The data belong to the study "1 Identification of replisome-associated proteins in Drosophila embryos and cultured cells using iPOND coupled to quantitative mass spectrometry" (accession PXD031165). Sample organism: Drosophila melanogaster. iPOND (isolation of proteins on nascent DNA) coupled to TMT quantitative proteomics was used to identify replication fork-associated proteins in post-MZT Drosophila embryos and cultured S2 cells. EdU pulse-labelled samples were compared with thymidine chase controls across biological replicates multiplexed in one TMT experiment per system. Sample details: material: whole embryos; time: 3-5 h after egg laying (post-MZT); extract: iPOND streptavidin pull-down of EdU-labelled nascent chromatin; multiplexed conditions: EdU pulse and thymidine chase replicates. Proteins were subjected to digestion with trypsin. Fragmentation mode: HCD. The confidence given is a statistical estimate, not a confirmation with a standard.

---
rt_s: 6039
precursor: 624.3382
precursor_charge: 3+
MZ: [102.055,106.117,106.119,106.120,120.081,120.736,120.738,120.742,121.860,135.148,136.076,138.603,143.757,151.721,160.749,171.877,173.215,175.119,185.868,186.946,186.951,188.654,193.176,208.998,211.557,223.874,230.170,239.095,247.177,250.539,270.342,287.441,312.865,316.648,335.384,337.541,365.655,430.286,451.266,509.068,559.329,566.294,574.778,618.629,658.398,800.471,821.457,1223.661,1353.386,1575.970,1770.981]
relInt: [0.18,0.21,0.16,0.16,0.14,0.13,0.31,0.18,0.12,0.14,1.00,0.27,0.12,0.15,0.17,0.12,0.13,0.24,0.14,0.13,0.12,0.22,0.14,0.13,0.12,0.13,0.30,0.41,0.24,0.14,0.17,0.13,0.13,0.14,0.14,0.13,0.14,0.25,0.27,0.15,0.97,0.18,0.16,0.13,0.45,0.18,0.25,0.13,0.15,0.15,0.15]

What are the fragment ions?
175.12 = y1, 451.27 = y3, 566.29 = y4, 430.29 = b2, 559.33 = b3, 658.40 = b4, 821.46 = b5, 102.06 = immonium E, 136.08 = immonium Y, 230.17 = whole tag

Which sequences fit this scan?
1. [+229.1629]-SLEVYEELLDYLR, probability 0.99

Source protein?
Proteasome-associated protein ECM29 homolog (CG8858, Q9V677), residues 599 to 611.

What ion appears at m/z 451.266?
m/z 451.266 represents y3, namely the last 3 residues (YLR), charge 1+.

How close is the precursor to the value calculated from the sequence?
Theoretical m/z = 624.3382, thus error = 0.0 ppm.